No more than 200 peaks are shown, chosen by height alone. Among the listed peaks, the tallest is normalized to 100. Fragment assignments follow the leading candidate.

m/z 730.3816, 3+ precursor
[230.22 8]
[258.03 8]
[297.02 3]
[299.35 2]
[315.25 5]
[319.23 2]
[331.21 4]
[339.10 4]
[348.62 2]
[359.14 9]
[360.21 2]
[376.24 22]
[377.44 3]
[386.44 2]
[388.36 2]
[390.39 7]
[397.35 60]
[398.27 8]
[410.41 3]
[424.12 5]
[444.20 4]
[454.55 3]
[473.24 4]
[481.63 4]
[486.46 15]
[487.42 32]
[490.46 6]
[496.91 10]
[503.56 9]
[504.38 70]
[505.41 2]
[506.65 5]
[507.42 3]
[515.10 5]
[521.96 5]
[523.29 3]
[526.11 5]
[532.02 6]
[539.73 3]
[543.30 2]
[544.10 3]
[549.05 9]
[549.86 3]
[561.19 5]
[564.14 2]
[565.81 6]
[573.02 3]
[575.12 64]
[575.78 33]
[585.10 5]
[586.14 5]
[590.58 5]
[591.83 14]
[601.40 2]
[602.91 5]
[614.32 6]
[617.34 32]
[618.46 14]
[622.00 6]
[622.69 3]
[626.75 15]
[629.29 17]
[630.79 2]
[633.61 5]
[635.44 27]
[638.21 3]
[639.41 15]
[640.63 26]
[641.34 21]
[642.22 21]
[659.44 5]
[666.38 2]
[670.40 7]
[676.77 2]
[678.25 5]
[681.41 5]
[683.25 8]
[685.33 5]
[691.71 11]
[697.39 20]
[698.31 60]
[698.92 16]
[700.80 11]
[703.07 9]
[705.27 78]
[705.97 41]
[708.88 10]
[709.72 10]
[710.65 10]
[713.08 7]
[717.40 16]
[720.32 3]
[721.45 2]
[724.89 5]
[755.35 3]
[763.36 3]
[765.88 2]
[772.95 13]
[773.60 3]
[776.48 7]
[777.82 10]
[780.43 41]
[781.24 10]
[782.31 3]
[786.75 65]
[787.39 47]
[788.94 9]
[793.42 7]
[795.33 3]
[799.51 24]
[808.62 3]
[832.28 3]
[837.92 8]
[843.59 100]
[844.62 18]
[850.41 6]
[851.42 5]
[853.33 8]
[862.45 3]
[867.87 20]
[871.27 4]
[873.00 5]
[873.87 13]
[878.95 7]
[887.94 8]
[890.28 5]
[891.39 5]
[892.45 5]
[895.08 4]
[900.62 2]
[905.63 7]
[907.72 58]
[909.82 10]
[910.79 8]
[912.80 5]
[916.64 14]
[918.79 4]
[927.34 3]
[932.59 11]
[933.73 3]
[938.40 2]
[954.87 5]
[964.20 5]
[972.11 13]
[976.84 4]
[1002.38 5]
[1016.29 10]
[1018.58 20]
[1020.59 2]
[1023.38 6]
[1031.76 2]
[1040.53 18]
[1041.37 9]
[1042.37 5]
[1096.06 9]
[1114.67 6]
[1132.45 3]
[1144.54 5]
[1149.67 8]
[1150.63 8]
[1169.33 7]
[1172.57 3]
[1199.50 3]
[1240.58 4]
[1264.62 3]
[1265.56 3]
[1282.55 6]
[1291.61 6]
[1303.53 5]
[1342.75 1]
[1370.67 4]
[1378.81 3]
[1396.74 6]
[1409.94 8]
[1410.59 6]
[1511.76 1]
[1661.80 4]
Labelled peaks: {"376.24": "y1", "504.38": "y2", "617.34": "y3", "780.43": "y4", "1040.53": "y6", "1396.74": "y9", "698.92": "y9^2", "1511.76": "y10", "837.92": "y11^2", "359.14": "b1", "678.25": "b3", "793.42": "b4", "397.35": "b4^2", "1020.59": "b6", "575.12": "b7^2", "640.63": "b8^2", "705.27": "b9^2", "786.75": "b10^2", "843.59": "b11^2", "907.72": "b12^2", "892.45": "y5-NH3", "777.82": "b10-H2O^2", "331.21": "a1", "487.42": "a2", "360.21": "b1 M+1", "377.44": "y1 M+1", "505.41": "y2 M+1", "618.46": "y3 M+1", "781.24": "y4 M+1", "1041.37": "y6 M+1"}
Possible peptides:
  [TMT6plex]-ERYDNLEMEYLQK[TMT6plex]: confident, 99%
PTMs: a TMT 6/10/11-plex tag on the N-terminus and a TMT 6/10/11-plex tag on K13 | Chemical formula: C91[13C]8H155N21[15N]2O30S | Calculated monoisotopic mass: 2188.1240 Da | Explained intensity: 41% | Backbone bonds with an ion: 11 of 12 | From protein: Nuclear pore complex protein Nup133 (NUP133, Q8WUM0) | Residues: 830-842

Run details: Source organism: Homo sapiens. Conditions of this sample: fraction: 18. Protease: trypsin. How were the spectra acquired? On Orbitrap Fusion Lumos, using CID. Fragment tolerance: 0.5 m/z.